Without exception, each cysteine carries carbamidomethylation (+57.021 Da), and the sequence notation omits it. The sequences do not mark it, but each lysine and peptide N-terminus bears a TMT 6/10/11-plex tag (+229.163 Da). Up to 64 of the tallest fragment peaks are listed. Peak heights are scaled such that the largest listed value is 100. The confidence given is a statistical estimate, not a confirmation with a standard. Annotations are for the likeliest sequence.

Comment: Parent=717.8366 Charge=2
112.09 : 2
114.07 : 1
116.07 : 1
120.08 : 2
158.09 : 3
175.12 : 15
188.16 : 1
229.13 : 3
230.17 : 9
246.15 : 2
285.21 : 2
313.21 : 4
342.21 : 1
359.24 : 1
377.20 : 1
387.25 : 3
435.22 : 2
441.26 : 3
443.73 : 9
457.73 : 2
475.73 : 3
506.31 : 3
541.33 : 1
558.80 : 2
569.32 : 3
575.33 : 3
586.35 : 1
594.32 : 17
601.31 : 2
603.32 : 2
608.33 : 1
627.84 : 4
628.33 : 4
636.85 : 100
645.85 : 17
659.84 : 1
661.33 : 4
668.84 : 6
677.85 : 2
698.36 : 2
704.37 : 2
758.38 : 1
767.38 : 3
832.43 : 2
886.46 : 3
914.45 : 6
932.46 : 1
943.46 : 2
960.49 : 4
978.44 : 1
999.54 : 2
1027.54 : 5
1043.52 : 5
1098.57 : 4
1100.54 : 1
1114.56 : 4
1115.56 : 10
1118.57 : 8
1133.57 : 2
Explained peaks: 112.09 (imm(R-NH3)) | 120.08 (imm(F)) | 158.09 (y1-NH3) | 175.12 (y1) | 229.13 (y2-NH3) | 230.17 (whole tag) | 246.15 (y2) | 342.21 (y3-NH3) | 359.24 (y3) | 377.20 (b1) | 441.26 (b2-CH4SO) | 506.31 (y4) | 569.32 (b3-CH4SO) | 575.33 (y5-H3PO4) | 668.84 (p-H3PO4 2+) | 698.36 (b4-CH4SO) | 704.37 (y6-H3PO4) | 832.43 (y7-H3PO4) | 960.49 (y8-H3PO4)
First choice: M(ox)QQES(ph)FLAR, firm
PTMs: oxidation on M1 and phosphorylation on S5 | Elemental formula: C55[13C]4H97N15[15N]O21PS | Calculated monoisotopic mass: 1433.6577 Da | Mass error: +0.7 ppm | Backbone bonds with an ion: 5 of 8 | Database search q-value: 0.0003 | Species: Chlamydomonas reinhardtii | Residues the ladder does not order: Q2-S5

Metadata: The sample comes from Chlamydomonas reinhardtii. Sample details: method: TMT 6-plex, Q Exactive Plus. The digesting enzyme was trypsin. Fragmentation method: HCD.